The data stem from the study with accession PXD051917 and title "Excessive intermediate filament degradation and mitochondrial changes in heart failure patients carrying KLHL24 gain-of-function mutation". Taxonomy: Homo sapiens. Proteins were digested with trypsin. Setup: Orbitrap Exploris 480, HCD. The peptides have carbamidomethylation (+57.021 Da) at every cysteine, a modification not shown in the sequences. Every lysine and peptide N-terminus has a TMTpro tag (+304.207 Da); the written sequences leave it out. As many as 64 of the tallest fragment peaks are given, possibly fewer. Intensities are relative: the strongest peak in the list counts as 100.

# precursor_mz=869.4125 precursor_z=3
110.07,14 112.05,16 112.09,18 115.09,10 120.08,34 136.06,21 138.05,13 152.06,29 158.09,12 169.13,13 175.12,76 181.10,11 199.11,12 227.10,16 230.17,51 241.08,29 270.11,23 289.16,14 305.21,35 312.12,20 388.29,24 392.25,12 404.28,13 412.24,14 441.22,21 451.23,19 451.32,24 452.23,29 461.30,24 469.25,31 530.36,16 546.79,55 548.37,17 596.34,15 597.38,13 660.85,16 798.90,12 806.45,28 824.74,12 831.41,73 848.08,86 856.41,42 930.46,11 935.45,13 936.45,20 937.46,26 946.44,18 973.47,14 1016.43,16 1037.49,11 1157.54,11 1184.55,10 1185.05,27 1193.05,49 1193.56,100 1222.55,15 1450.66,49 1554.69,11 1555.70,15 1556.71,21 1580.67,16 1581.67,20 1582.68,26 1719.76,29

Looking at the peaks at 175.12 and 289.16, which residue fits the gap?
Observed difference: 114.04. Matching residue: asparagine (N). Residue mass: 114.04.

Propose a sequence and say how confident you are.
1. SGFARPGDVEFEDFSQPM[+15.9949]NR	confident, 99%

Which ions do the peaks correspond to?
{"848.08": "prec-CH4SO³⁺", "175.12": "y1", "831.41": "y7-CH4SO", "546.79": "b8²⁺", "1450.66": "y12-CH4SO", "856.41": "b13²⁺", "305.21": "tag ion", "120.08": "imm F", "469.25": "y4-CH4SO", "1719.76": "y15-CH4SO", "806.45": "b5-NH3", "270.11": "int. PGD", "112.09": "imm R-NH3", "946.44": "y8-CH4SO", "660.85": "b10²⁺", "1222.55": "y10-CH4SO", "596.34": "b3", "289.16": "y2", "412.24": "b5²⁺", "973.47": "b15²⁺", "798.90": "b12²⁺", "158.09": "y1-NH3", "392.25": "b1", "1037.49": "b16²⁺"}

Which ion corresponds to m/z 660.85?
The identity of the m/z 660.85 peak is b10²⁺: the first 10 residues (SGFARPGDVE), charge 2+.